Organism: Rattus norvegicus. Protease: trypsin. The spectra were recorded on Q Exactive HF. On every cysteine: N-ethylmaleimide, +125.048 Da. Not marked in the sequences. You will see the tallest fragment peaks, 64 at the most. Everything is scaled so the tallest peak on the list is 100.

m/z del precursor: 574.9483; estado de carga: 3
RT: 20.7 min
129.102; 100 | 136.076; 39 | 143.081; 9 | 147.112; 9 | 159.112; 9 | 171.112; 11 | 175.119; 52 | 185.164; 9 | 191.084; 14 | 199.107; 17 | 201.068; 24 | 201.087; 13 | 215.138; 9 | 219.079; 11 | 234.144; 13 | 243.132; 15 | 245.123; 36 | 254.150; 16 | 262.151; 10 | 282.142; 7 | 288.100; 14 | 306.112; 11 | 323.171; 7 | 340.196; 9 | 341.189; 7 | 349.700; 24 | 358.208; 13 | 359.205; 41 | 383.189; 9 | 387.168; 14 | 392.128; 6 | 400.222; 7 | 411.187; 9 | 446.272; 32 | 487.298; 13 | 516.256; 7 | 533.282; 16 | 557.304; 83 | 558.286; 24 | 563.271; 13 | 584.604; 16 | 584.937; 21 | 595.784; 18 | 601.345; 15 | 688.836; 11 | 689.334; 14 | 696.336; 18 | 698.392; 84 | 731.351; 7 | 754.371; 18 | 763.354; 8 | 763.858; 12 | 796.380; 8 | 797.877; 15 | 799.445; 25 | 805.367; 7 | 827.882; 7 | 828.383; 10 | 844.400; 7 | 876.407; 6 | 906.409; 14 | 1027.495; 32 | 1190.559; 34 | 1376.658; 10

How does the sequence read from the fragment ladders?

The precursor appears at m/z 574.9483 with charge 3+; its neutral mass is 1721.823 Da.

The y series is read from the C-terminus and starts from water plus a proton (19.018):
y1 175.119: +156.101 = R
y2 262.151: +87.032 = S
y3 359.205: +97.054 = P
y4 487.298: +128.093 = K
y5 601.345: +114.047 = N
y6 698.392: +97.047 = P
y7 799.445: +101.053 = T
y8 1027.495: +228.050 = C(+125.05)
y9 1190.559: +163.064 = Y
y(n) 1376.658: +186.099 = a gap that may be W, or S + V (this step gives no order)
From the last y ion to the intact peptide (MH+): 346.17 = an unread stretch

The b ladder begins at 1.007 (a proton) and is read from the N-terminus:
b(n) 533.282: +532.275 = an unread stretch
b(n) 696.336: +163.054 = Y

The steps fix <gap 346.17><gap 186.099>YCTPNKPSR, where a mass stands for residues that they leave open.

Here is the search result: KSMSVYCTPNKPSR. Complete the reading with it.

- KSM: calculated 346.167, observed 346.17
- SV: calculated 186.100, observed 186.099
Total: 1721.823 Da calculated, 1721.823 Da from the precursor.

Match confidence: 99%
Fragment matches: immonium Y (136.076), y1 (175.119), internal-SM-CO (191.084), b2-NH3 (199.107), internal-SM-H2O (201.068), internal-SM (219.079), y2-NH3 (245.123), y2 (262.151), internal-SMS-H2O (288.100), internal-SMS (306.112), internal-PNK (340.196), y3-H2O (341.189), y6²⁺ (349.700), y3 (359.205), internal-YC (392.128), y7²⁺ (400.222), y4 (487.298), b5 (533.282), y9²⁺ (595.784), y5 (601.345), y11²⁺ (688.836), y11²⁺ M+1 (689.334), b6 (696.336), y6 (698.392), b12²⁺ (731.351), y13²⁺ (797.877), y7 (799.445), y8 (1027.495), y9 (1190.559), y11 (1376.658)